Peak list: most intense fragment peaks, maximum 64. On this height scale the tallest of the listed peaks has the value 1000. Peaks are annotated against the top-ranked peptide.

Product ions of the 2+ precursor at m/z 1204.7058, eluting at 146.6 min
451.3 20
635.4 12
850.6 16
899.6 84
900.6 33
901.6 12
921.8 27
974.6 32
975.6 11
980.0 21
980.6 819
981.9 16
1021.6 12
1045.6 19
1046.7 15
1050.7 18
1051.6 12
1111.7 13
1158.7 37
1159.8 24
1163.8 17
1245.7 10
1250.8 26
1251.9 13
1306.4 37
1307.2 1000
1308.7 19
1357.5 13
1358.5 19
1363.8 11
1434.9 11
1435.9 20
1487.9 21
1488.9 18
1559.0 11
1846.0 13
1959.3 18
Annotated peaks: {"b8": 1158.7, "b6": 974.6, "y6": 921.8, "y9": 1250.8, "b8 iso1": 1159.8, "b11": 1487.9, "y1": 451.3, "b7": 1045.6, "b11 iso1": 1488.9, "y7": 1050.7, "y5": 850.6, "b7 iso1": 1046.7, "y9 iso1": 1251.9, "y7 iso1": 1051.6, "b6 iso1": 975.6, "b12": 1559.0}
Match: (tmtpro)-LEGQLEALSLEASQALK(tmtpro)
Certainty: 90%
Modifications: a TMTpro tag on the N-terminus and a TMTpro tag on K17; Formula: C94[13C]14H184N22[15N]4O34; Monoisotopic mass: 2407.3819 Da; Mass error: +6.3 ppm; Explained intensity: 13%; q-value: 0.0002; Protein match: Golgin subfamily A member 3 (GOLGA3, Q08378); Protein positions: 417-433; Protein's organism: Homo sapiens; Residues whose order the peaks leave open: L1-E6, S9-L10, S13-L16

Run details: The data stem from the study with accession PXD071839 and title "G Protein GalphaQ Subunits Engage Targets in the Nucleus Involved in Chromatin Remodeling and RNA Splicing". Species sampled: Homo sapiens. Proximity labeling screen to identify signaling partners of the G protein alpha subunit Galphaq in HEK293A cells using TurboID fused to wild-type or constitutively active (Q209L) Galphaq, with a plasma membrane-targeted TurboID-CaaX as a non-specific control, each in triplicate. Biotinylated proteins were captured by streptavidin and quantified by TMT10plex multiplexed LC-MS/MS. Conditions of this sample: strain: HEK293A; material: cells; extract: streptavidin pulldown of biotinylated proteins; multiplexed conditions: Galphaq(Q209L)-TurboID, Galphaq(wild type)-TurboID, TurboID-CaaX control. The sample was digested using trypsin. Instrument used: Orbitrap Fusion. Fragmentation used: CID. Low-resolution MS/MS; allow 0.5 m/z on fragment masses.